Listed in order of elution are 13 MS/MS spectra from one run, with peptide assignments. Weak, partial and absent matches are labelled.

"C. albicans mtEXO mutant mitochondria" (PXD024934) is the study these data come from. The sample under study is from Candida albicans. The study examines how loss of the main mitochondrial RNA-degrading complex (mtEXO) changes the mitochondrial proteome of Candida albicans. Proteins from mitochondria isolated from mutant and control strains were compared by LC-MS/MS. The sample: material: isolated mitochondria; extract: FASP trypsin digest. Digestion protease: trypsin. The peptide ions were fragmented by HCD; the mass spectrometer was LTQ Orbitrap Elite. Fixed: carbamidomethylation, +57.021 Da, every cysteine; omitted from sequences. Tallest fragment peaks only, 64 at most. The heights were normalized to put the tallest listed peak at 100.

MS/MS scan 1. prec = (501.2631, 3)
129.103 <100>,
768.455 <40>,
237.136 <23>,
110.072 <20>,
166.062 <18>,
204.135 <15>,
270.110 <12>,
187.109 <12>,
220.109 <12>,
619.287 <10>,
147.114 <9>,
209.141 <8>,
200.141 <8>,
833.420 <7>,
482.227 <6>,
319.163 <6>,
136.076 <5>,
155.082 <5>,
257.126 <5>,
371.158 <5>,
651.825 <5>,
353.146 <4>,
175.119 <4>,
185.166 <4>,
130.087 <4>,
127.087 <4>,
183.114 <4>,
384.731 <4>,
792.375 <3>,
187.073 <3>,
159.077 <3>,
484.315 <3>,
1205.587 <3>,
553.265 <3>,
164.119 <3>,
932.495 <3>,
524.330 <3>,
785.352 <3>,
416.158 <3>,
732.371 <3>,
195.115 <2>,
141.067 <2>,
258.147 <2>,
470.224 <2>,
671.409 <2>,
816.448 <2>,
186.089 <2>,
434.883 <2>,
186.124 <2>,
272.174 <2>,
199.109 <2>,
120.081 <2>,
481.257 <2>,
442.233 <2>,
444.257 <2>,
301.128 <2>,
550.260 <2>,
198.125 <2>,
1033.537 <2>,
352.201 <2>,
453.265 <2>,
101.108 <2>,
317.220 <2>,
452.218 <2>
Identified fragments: 147.114 is y1+ +K, 204.135 is y2+ +G, 319.163 is y3+ +D, 482.227 is y4+ +Y, 619.287 is y5+ +H, 732.371 is y6+ +I, 833.420 is y7+ +T, 932.495 is y8+ +V, 1033.537 is y9+ +T, 1205.587 is y11+ +GD, 651.825 is y12++ +P, 434.883 is y12+++, 200.141 is b2+ +AK, 129.103 is y1-H2O+, 130.087 is y1-NH3+, 186.124 is y2-H2O+, 187.109 is y2-NH3+, 183.114 is b2-NH3+, 452.218 is b5-NH3+, 553.265 is b6-NH3+, 270.110 is int PGD, 352.201 is int TIH, 371.158 is int PGDT, 416.158 is int HYD, 470.224 is int PGDTV, 101.108 is imm(K), 110.072 is imm(H), 136.076 is imm(Y)
Top candidate: AKPGDTVTIHYDGK (confident)
PTMs: none | Formula: C66H104N18O22 | Precursor mass error: +6.8 ppm | Intensity explained: 58% | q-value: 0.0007 | Neutral mass: 1500.767 Da

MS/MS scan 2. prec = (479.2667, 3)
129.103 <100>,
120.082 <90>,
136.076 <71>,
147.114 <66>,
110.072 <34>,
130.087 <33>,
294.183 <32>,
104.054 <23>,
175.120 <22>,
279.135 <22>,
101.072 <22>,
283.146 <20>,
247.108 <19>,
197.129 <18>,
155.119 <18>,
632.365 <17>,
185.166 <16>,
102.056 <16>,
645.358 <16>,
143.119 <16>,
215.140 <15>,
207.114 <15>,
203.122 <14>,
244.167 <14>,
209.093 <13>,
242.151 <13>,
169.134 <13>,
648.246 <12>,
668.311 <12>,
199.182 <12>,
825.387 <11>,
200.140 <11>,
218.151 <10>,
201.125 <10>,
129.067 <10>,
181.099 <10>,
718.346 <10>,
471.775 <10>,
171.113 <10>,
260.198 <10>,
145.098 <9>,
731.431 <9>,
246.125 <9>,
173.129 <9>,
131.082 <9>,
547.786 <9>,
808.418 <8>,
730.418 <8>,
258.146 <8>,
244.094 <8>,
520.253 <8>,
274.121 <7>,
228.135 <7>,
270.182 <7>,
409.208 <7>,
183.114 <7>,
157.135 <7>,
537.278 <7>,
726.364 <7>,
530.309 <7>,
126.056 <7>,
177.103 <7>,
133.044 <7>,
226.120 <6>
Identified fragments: 147.114 is y1+ +K, 825.387 is y7+, 547.786 is y10++ +GIV, 129.067 is b2+ +GA, 242.151 is b3+ +I, 129.103 is y1-H2O+, 130.087 is y1-NH3+, 258.146 is y2-NH3+, 101.072 is a2+, 270.182 is int IVG, 110.072 is imm(H)
Top candidate: GAIVGIVSHDNPQK picked at isotope +1 (leaning); LSNRLFGGPEFAK (doubtful)
Neutral mass: 1434.778 Da (M+1 peak)

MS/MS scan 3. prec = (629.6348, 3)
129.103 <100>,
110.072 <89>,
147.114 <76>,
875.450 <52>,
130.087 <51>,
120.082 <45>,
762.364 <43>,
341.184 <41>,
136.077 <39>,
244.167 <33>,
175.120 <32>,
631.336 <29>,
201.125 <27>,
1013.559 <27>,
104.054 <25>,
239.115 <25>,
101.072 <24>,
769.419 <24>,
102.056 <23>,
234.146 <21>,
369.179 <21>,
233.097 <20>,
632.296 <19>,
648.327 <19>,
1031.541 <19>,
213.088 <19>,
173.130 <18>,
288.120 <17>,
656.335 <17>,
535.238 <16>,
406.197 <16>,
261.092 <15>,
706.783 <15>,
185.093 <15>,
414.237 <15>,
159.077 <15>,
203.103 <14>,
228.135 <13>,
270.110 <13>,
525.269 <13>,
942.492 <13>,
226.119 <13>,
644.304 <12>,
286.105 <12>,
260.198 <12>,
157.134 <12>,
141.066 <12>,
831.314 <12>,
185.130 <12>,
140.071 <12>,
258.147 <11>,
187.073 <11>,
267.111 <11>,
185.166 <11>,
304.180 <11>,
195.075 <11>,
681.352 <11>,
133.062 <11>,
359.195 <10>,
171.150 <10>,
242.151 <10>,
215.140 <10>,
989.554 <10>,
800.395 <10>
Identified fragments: 147.114 is y1+ +K, 260.198 is y2+ +I, 414.237 is y7++, 942.492 is y8+ +D, 261.092 is b2+ +ME, 831.314 is b7+, 706.783 is b12++, 129.103 is y1-H2O+, 130.087 is y1-NH3+, 233.097 is a2+, 102.056 is imm(E), 104.054 is imm(M), 110.072 is imm(H)
Top candidate: METHSMNIDTHDITIK picked at isotope +1 (fairly confident)
PTMs: none | Formula: C78H128N22O28S2 | Intensity explained: 33% | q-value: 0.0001 | Neutral mass: 1885.883 Da (M+1 peak)

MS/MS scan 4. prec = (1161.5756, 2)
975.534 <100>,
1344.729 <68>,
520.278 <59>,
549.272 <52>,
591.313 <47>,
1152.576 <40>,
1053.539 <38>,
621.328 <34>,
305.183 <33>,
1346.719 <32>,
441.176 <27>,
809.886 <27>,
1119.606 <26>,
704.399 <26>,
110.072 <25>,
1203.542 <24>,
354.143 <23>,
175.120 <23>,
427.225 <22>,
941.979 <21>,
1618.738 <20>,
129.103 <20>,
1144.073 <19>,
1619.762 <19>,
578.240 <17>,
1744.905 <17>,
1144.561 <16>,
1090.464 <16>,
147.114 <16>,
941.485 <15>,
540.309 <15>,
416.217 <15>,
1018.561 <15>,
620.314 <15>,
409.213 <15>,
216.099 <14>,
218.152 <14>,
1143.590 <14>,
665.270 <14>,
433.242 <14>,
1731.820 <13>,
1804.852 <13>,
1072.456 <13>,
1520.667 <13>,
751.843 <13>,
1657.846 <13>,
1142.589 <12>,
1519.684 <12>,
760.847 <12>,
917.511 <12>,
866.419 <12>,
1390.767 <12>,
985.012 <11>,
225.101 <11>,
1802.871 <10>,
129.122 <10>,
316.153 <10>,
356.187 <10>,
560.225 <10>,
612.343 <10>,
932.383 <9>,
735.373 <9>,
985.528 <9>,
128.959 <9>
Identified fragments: 147.114 is y1+ +K, 218.152 is y2+ +A, 305.183 is y3+ +S, 433.242 is y4+ +Q, 520.278 is y5+ +S, 591.313 is y6+ +A, 704.399 is y7+ +L, 917.511 is y9+ +NV, 1018.561 is y10+ +T, 1119.606 is y11+ +T, 1390.767 is y14+ +SAL, 1744.905 is y18+, 941.485 is y19++ +H, 985.012 is y20++ +S, 1053.539 is y21++ +H, 354.143 is b3+ +SEH, 441.176 is b4+ +S, 578.240 is b5+ +H, 665.270 is b6+ +S, 932.383 is b9+ +N[-17.0265]GI, 1090.464 is b11+ +SA, 1203.542 is b12+ +L, 1519.684 is b15+ +TTN, 1618.738 is b16+ +V, 809.886 is b16++, 1731.820 is b17+ +L, 866.419 is b17++, 1802.871 is b18+ +A, 129.103 is y1-H2O+, 416.217 is y4-NH3+, 560.225 is b5-H2O+, 1072.456 is b11-H2O+, 751.843 is b15-NH3++, 1152.576 is p-H2O++, 216.099 is int TN, 225.101 is int HS, 110.072 is imm(H), 941.979 is y19++ M+1
Top candidate: SEHSHSN[-17.0265]GISALTTNVLASQSAK (leaning)
Neutral mass: 2321.137 Da

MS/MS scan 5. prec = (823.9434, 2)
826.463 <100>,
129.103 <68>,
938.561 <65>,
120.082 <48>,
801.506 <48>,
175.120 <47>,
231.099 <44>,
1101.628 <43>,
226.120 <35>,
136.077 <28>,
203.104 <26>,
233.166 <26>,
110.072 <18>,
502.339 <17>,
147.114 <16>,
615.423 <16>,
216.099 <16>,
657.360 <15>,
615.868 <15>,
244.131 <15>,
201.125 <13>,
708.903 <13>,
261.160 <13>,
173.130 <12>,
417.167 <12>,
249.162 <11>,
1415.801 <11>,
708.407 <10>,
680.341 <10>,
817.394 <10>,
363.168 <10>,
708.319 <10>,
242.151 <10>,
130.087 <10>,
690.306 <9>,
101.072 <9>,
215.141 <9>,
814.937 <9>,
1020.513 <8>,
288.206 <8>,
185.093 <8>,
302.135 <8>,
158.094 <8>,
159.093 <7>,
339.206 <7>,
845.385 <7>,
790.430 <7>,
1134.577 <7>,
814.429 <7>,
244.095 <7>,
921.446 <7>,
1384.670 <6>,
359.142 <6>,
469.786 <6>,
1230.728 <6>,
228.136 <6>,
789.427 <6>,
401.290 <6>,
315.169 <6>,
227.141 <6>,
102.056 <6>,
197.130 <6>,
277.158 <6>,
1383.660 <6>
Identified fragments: 175.120 is y1+ +R, 288.206 is y2+ +I, 401.290 is y3+ +I, 502.339 is y4+ +T, 615.423 is y5+ +L, 801.506 is y6+ +W, 938.561 is y7+ +H, 469.786 is y7++, 1101.628 is y8+ +Y, 1415.801 is y11+ +ADK, 231.099 is b2+ +TE, 302.135 is b3+ +A, 417.167 is b4+ +D, 708.319 is b6+ +KY, 845.385 is b7+ +H, 158.094 is y1-NH3+, 203.104 is a2+, 817.394 is a7+, 814.937 is p-NH3++, 197.130 is int LT-H2O, 215.141 is int LT, 244.131 is int DK, 315.169 is int ADK, 102.056 is imm(E), 110.072 is imm(H), 136.077 is imm(Y), 159.093 is imm(W)
Top candidate: TEADKYHWLTIIR picked at isotope +1 (confident)
PTMs: none | Formula: C76H116N20O21 | Intensity explained: 46% | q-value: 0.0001 | Neutral mass: 1645.872 Da (M+1 peak)

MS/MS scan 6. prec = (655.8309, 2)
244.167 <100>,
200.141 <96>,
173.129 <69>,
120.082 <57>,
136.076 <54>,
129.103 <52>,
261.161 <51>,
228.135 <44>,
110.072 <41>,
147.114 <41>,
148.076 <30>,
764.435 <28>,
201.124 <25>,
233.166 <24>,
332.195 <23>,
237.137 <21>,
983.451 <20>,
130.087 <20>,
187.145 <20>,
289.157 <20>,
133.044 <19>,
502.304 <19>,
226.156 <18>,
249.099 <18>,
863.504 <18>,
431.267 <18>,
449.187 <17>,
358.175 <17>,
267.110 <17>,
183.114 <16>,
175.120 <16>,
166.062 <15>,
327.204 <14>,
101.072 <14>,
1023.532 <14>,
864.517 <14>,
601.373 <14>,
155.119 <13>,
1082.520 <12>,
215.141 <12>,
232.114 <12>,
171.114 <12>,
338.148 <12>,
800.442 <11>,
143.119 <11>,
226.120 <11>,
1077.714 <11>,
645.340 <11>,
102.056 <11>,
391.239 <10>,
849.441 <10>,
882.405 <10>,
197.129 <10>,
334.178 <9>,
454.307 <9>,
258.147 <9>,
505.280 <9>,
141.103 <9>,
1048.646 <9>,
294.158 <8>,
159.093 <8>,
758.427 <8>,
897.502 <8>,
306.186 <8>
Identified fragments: 147.114 is y1+ +K, 244.167 is y2+ +P, 505.280 is y4+ +FN, 882.405 is y7+ +FDD, 983.451 is y8+ +T, 1082.520 is y9+ +V, 228.135 is b2+ +NL, 327.204 is b3+ +V, 129.103 is y1-H2O+, 130.087 is y1-NH3+, 226.156 is y2-H2O+, 200.141 is a2+, 120.082 is imm(F)
Top candidate: NLVTFDDFNPK picked at isotope +1 (confident)
PTMs: none | Formula: C60H88N14O19 | Intensity explained: 36% | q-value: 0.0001 | Neutral mass: 1309.647 Da (M+1 peak)

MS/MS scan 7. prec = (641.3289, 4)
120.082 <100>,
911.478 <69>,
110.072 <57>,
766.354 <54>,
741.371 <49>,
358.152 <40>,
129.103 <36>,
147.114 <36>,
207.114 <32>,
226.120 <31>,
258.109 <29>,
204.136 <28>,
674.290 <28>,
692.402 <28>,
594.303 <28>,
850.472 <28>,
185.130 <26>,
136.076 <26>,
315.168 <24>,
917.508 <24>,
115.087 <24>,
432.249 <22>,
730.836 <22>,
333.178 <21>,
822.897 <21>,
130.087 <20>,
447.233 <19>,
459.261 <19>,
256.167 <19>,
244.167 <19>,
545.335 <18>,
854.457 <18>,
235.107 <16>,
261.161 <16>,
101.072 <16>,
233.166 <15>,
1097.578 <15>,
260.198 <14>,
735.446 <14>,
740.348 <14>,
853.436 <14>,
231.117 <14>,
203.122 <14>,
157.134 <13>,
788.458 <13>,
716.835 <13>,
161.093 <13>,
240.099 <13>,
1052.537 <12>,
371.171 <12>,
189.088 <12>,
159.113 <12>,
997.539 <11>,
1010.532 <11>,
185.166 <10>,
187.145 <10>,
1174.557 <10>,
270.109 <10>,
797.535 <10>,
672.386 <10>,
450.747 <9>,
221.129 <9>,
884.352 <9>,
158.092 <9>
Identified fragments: 147.114 is y1+ +K, 204.136 is y2+ +G, 333.178 is y3+ +E, 432.249 is y4+ +V, 545.335 is y5+ +L, 692.402 is y6+ +F, 917.508 is y8+ +PQ, 459.261 is y8++, 358.152 is b3+ +YGH, 884.352 is b8+, 674.290 is b13++, 730.836 is b14++ +I, 766.354 is b15++ +A, 822.897 is b16++ +L, 129.103 is y1-H2O+, 130.087 is y1-NH3+, 315.168 is y3-H2O+, 450.747 is y8-NH3++, 157.134 is int IA-CO, 185.130 is int IA, 226.120 is int QP, 233.166 is int FL-CO, 240.099 is int EQ-H2O, 258.109 is int EQ, 261.161 is int FL, 270.109 is int PDG, 101.072 is imm(Q), 110.072 is imm(H), 120.082 is imm(F), 136.076 is imm(Y)
Top candidate: YGHPDGEQPATHGIALPQFLVEGK picked at isotope +1 (confident)
PTMs: none | Formula: C116H173N31O35 | Intensity explained: 58% | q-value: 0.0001 | Neutral mass: 2561.286 Da (M+1 peak)

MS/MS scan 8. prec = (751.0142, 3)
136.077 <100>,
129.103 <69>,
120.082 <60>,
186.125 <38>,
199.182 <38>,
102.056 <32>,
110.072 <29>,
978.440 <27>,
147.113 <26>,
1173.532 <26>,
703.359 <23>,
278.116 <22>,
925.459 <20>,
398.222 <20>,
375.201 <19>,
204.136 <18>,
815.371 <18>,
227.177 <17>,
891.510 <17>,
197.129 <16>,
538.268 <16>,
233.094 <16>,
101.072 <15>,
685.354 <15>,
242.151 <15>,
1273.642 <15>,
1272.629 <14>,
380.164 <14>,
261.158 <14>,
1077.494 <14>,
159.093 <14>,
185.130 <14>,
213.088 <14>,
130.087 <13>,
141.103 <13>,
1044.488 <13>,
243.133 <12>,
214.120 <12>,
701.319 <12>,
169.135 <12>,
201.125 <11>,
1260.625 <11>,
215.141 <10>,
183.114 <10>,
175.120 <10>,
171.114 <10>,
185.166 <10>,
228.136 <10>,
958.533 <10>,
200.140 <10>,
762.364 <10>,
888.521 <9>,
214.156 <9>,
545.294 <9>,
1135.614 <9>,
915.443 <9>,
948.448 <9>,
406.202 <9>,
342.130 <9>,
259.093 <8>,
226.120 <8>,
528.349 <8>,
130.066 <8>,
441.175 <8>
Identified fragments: 147.113 is y1+ +K, 375.201 is y3+ +NN, 538.268 is y4+ +Y, 701.319 is y5+ +Y, 815.371 is y6+ +N, 978.440 is y7+ +Y, 1077.494 is y8+ +V, 261.158 is b2+ +FI, 398.222 is b3+ +H, 545.294 is b4+ +F, 703.359 is b6+ +SA, 915.443 is b8+ +PD, 1044.488 is b9+ +E, 1173.532 is b10+ +E, 129.103 is y1-H2O+, 130.087 is y1-NH3+, 685.354 is b6-H2O+, 213.088 is int PD, 259.093 is int EE, 278.116 is int YN, 342.130 is int PDE, 102.056 is imm(E), 110.072 is imm(H), 120.082 is imm(F), 136.077 is imm(Y)
Top candidate: FIHFSAPDEEVYNYYNNK picked at isotope +1 (confident)
PTMs: none | Formula: C105H140N24O32 | Intensity explained: 54% | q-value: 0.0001 | Neutral mass: 2250.021 Da (M+1 peak)

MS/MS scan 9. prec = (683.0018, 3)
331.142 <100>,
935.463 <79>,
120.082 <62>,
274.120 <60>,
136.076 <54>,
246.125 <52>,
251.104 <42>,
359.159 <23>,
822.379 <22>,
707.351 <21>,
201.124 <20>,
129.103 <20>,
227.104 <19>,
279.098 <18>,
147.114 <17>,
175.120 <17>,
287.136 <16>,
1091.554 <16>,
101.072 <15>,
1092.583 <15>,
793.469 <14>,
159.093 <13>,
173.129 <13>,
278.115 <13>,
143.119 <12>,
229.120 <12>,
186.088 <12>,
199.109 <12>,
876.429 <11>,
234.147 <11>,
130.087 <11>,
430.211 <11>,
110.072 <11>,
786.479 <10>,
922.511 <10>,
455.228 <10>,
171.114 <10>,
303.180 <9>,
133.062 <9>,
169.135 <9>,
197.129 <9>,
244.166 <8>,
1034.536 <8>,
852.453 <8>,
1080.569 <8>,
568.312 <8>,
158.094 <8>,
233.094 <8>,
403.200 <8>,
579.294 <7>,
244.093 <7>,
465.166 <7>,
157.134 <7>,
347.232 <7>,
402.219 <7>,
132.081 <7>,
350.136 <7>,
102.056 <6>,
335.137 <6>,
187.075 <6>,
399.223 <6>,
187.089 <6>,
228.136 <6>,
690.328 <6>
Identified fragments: 133.062 is y1+ +N, 359.159 is y3+ +PE, 403.200 is b7++, 876.429 is b8+ +A, 244.093 is y2-H2O+, 579.294 is b11-NH3++, 102.056 is imm(E), 110.072 is imm(H)
Top candidate: NPHDIIDAINAGEIDVPEN picked at isotope +1 (doubtful)
Neutral mass: 2045.984 Da (M+1 peak)

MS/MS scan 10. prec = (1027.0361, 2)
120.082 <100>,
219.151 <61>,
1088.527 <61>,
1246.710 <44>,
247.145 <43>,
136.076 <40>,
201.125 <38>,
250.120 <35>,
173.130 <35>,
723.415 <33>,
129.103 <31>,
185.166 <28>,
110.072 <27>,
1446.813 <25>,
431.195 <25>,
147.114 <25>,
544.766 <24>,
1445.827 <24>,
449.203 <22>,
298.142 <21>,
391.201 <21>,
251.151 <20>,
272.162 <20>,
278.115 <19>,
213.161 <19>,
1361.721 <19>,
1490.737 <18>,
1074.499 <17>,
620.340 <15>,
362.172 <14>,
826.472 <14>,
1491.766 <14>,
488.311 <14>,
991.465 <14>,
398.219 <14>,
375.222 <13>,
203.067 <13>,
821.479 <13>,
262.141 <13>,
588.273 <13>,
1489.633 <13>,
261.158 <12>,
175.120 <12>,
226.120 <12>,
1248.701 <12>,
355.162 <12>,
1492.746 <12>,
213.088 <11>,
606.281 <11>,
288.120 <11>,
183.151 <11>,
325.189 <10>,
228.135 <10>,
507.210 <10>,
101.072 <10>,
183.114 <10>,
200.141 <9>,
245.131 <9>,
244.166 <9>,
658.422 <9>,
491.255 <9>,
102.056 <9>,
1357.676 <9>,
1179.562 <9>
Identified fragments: 147.114 is y1+ +K, 262.141 is y2+ +D, 375.222 is y3+ +L, 488.311 is y4+ +L, 658.422 is y6+ +GI, 821.479 is y7+ +Y, 1246.710 is y11+, 1361.721 is y12+ +D, 247.145 is b2+ +FV, 362.172 is b3+ +D, 449.203 is b4+ +S, 129.103 is y1-H2O+, 431.195 is b4-H2O+, 219.151 is a2+, 101.072 is imm(Q), 102.056 is imm(E), 120.082 is imm(F), 136.076 is imm(Y)
Top candidate: FVDSIEDPSIQYGILLDK picked at isotope +1 (confident)
PTMs: none | Formula: C94H146N20O31 | Intensity explained: 38% | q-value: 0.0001 | Neutral mass: 2052.058 Da (M+1 peak)

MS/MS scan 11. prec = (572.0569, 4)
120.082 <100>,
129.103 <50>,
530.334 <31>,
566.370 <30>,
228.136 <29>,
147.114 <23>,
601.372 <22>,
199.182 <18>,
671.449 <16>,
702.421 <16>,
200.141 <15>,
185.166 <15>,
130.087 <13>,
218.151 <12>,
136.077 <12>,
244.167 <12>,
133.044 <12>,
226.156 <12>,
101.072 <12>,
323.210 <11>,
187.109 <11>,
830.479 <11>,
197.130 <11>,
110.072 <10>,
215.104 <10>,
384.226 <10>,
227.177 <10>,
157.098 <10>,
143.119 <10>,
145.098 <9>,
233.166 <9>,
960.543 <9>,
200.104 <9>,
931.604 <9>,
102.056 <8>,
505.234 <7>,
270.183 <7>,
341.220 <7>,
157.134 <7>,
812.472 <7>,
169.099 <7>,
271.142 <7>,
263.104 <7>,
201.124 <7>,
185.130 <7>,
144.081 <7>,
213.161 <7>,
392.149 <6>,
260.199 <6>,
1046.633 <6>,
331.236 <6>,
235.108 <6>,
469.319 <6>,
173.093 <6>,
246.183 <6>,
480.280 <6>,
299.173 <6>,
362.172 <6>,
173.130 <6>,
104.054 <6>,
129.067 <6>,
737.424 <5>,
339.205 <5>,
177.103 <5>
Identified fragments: 147.114 is y1+ +K, 244.167 is y2+ +P, 469.319 is y4+ +PK, 566.370 is y5+ +P, 227.177 is b2+ +II, 129.103 is y1-H2O+, 130.087 is y1-NH3+, 226.156 is y2-H2O+, 339.205 is y6-H2O++, 199.182 is a2+, 323.210 is int PPK, 392.149 is int FDE, 505.234 is int IFDE, 102.056 is imm(E), 120.082 is imm(F), 133.044 is imm(C(cam))
Top candidate: IIFDELCALVDSNVEPPKPK picked at isotope +1 (fairly confident)
PTMs: only the fixed ones | Formula: C103H166N24O32S | Intensity explained: 41% | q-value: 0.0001 | Neutral mass: 2284.198 Da (M+1 peak)

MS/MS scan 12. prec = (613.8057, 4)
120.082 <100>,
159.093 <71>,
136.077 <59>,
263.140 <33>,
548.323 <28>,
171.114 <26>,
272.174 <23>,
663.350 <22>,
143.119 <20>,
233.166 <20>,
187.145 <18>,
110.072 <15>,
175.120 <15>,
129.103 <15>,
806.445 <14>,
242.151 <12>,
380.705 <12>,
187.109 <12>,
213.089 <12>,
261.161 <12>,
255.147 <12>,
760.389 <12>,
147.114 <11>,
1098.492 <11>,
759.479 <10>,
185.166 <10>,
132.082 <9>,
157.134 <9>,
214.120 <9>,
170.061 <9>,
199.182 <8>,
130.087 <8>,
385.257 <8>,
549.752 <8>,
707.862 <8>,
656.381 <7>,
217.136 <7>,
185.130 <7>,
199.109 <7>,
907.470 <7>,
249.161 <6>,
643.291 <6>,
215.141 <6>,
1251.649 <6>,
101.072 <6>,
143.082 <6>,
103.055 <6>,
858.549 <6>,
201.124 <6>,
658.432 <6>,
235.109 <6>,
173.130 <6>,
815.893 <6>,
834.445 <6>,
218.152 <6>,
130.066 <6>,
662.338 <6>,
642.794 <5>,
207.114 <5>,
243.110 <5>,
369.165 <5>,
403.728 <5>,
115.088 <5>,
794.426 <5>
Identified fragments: 175.120 is y1+ +R, 272.174 is y2+ +P, 385.257 is y3+ +I, 548.323 is y4+ +Y, 663.350 is y5+ +D, 380.705 is y6++ +P, 907.470 is y7+ +F, 261.161 is b2+ +IF, 255.147 is y2-NH3+, 233.166 is a2+, 213.089 is int PD, 101.072 is imm(Q), 110.072 is imm(H), 120.082 is imm(F), 136.077 is imm(Y), 159.093 is imm(W)
Top candidate: IFWPEGQTSHVFDFPDYIPR picked at isotope +1 (fairly confident)
PTMs: none | Formula: C118H159N27O31 | Intensity explained: 49% | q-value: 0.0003 | Neutral mass: 2451.194 Da (M+1 peak)

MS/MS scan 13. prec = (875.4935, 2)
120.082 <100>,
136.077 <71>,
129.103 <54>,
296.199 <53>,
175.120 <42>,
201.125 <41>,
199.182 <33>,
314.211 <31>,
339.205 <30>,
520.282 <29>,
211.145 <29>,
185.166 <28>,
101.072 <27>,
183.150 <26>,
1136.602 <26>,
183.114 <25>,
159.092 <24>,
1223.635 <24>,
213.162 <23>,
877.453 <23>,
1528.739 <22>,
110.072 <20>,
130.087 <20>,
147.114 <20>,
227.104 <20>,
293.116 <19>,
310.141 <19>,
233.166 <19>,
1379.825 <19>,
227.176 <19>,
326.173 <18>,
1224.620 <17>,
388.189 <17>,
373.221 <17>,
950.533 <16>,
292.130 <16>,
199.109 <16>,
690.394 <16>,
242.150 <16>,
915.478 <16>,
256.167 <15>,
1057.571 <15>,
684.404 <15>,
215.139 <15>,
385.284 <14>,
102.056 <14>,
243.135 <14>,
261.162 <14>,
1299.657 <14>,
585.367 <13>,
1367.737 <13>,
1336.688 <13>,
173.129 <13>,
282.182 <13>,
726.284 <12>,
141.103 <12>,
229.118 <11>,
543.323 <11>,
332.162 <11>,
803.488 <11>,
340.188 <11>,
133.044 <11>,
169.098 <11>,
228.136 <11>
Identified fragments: 147.114 is y1+ +K, 1136.602 is y9+, 1223.635 is y10+ +S, 1336.688 is y11+ +I, 201.125 is b2+ +LS, 314.211 is b3+ +L, 129.103 is y1-H2O+, 130.087 is y1-NH3+, 877.453 is y7-NH3+, 183.114 is b2-H2O+, 296.199 is b3-H2O+, 173.129 is a2+, 102.056 is imm(E), 136.077 is imm(Y)
Top candidate: LSLVISEINDYLIEK picked at isotope +1 (fairly confident)
PTMs: none | Formula: C80H133N17O26 | Intensity explained: 30% | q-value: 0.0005 | Neutral mass: 1748.972 Da (M+1 peak)